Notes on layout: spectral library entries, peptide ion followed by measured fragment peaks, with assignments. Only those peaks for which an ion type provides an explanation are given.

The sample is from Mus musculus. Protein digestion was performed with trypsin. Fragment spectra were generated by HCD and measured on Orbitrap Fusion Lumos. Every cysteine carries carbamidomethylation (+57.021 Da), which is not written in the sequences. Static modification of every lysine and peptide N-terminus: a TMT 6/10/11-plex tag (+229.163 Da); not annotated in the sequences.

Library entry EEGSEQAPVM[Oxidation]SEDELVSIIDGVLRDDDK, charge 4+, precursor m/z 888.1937
169.133 = 18 [int(PV-CO)]
197.128 = 9 [int(PV)]
230.170 = 13 [whole tag]
235.074 = 5 [int(M[Oxidation]S)]
245.076 = 5 [int(ED)]
344.164 = 17 [int(PVM[Oxidation])]
359.212 = 6 [b1]
364.118 = 4 [int(M[Oxidation]SE)]
376.275 = 29 [y1]
479.145 = 4 [int(M[Oxidation]SED)]
488.255 = 9 [b2]
491.302 = 17 [y2]
545.276 = 11 [b3]
573.819 = 65 [y8 2+]
604.315 = 3 [a4]
606.328 = 5 [y3]
614.299 = 12 [b4-H2O]
632.308 = 20 [b4]
675.264 = 4 [int(PVM[Oxidation]SED)]
687.874 = 7 [y10 2+]
733.356 = 10 [a5]
744.418 = 4 [y11 2+]
744.919 = 5 [y11 2+ iso1]
761.351 = 44 [b5]
787.933 = 43 [y12 2+]
837.467 = 34 [y13 2+]
864.102 = 5 [y21 3+]
871.394 = 4 [b6-H2O]
894.008 = 10 [y14 2+]
894.511 = 15 [y14 2+ iso1]
932.451 = 17 [a7]
942.437 = 5 [b7-H2O]
949.526 = 4 [y15-H2O 2+]
950.020 = 6 [y15-NH3 2+]
958.529 = 9 [y15 2+]
959.030 = 17 [y15 2+ iso1]
960.446 = 100 [b7]
1016.045 = 20 [y16 2+]
1057.499 = 4 [b8]
1071.564 = 4 [y17-H2O 2+]
1072.051 = 4 [y17-NH3 2+]
1080.561 = 5 [y17 2+]
1081.068 = 10 [y17 2+ iso1]
1124.080 = 15 [y18 2+]
1124.582 = 31 [y18 2+ iso1]
1128.571 = 4 [a9]
1129.602 = 4 [y8-NH3]
1146.633 = 24 [y8]
1156.570 = 13 [b9]
1165.599 = 12 [y19-CH4SO 2+]
1166.100 = 23 [y19-CH4SO 2+ iso1]
1197.600 = 6 [y19 2+]
1244.621 = 4 [y9-NH3]
1261.659 = 6 [y9]
1263.658 = 7 [y21-CH4SO 2+]
1264.162 = 11 [y21-CH4SO 2+ iso1]
1295.656 = 5 [y21 2+]
1374.735 = 6 [y10]
1487.816 = 4 [y11]
1574.863 = 7 [y12]
1575.861 = 9 [y12 iso1]
Posterior probability: 0.99